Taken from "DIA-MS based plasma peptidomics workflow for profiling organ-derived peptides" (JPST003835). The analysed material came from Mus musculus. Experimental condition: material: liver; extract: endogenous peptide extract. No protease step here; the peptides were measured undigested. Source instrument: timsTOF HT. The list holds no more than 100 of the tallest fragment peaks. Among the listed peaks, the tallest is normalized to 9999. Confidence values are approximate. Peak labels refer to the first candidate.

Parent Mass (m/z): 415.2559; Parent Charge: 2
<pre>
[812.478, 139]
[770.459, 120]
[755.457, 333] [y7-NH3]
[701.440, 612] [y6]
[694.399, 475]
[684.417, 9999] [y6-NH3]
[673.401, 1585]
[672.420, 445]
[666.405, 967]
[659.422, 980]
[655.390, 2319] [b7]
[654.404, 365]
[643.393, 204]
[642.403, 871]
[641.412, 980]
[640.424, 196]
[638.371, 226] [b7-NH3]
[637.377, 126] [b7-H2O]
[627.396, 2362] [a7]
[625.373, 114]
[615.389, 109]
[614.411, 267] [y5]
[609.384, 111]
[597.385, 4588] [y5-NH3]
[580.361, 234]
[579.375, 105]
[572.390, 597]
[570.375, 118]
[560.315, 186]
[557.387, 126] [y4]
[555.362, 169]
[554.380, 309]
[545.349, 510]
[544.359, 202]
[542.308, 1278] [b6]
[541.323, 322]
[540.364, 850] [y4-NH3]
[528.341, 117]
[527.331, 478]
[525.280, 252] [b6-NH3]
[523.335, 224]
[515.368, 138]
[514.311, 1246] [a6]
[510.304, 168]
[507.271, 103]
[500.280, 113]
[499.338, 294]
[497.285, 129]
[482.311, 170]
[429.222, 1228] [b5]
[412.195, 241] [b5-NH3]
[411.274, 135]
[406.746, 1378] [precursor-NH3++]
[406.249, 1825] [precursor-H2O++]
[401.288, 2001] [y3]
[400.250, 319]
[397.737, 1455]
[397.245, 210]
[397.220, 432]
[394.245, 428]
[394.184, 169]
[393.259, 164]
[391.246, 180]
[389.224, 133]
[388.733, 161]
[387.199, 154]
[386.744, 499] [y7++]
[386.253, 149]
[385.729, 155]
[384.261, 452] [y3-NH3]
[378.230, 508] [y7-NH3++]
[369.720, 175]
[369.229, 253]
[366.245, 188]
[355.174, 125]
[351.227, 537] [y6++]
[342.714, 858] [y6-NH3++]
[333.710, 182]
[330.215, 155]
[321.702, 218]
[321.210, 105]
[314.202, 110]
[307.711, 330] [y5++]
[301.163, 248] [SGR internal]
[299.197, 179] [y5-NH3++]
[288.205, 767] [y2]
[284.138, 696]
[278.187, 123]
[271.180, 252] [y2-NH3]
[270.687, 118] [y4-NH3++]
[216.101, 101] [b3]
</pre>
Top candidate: GASGRLLR (highly likely)
PTMs: none
Molecular formula: C34H64N14O10
Neutral mass: 828.497 Da